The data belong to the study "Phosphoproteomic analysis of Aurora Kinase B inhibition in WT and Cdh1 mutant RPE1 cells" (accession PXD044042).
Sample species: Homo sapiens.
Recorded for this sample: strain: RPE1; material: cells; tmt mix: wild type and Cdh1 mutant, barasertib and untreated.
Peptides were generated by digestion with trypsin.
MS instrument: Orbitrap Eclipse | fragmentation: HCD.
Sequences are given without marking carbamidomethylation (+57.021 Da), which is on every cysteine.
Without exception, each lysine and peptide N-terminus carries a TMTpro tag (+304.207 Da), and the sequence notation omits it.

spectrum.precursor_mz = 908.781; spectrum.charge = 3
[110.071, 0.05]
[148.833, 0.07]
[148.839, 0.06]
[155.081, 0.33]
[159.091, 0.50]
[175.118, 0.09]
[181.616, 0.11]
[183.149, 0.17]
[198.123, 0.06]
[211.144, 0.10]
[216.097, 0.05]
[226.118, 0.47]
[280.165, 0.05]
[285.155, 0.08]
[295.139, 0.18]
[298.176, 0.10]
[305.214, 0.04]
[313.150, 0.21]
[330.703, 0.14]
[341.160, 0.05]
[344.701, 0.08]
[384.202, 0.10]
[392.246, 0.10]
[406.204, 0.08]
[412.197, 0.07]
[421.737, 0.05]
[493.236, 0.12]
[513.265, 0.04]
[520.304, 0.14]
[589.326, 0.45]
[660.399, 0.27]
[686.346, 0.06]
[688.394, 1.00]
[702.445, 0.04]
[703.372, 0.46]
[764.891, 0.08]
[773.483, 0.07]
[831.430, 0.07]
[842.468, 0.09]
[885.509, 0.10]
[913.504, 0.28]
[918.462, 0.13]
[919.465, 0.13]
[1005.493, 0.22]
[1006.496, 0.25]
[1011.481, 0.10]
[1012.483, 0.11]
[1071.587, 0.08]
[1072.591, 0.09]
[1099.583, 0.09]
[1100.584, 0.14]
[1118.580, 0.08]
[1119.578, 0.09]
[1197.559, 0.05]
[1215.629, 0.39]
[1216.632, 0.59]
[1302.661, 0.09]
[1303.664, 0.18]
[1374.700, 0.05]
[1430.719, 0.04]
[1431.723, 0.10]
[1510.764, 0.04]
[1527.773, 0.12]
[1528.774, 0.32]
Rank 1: SQS[+79.9663]VPGAWPGASPLSSQPLSGSSR
Confidence: 99%
Alternatives: none
Mods: phosphorylation on S3
Elemental formula: C108[13C]7H184N31[15N]2O41P
Calculated mass: 2723.3241 Da
Cleavages seen: 15 of 23
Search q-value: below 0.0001
Source protein: Tensin-1 (TNS1, Q9HBL0)
Location: 856-879
Organism: Homo sapiens
Neutral mass: 2723.321 Da
Peak labels: int PG = 155.081 | W immonium = 159.091 | y1 = 175.118 | int PL-CO = 183.149 | int QP-CO = 198.123 | int PL = 211.144 | int SQ = 216.097 | int QP = 226.118 | int SPL-H2O = 280.165 | int SQP-H2O = 295.139 | int SPL = 298.176 | whole tag = 305.214 | int SQP = 313.150 | int WPG = 341.160 | b1 = 392.246 | y4 = 406.204 | int PGAW = 412.197 | y5 = 493.236 | int PLSSQ = 513.265 | b2 = 520.304 | b3-H3PO4 = 589.326 | y7-NH3 = 686.346 | b4-H3PO4 = 688.394 | y7 = 703.372 | y8 = 831.430 | b6-H3PO4 = 842.468 | b7-H3PO4 = 913.504 | y9 = 918.462 | y9 M+1 = 919.465 | y10 = 1005.493 | y10 M+1 = 1006.496 | b7 = 1011.481 | b7 M+1 = 1012.483 | b8-H3PO4 = 1099.583 | y11 = 1118.580 | y11 M+1 = 1119.578 | b8 = 1197.559 | y12 = 1215.629 | y13 = 1302.661 | y15 = 1430.719 | y16 = 1527.773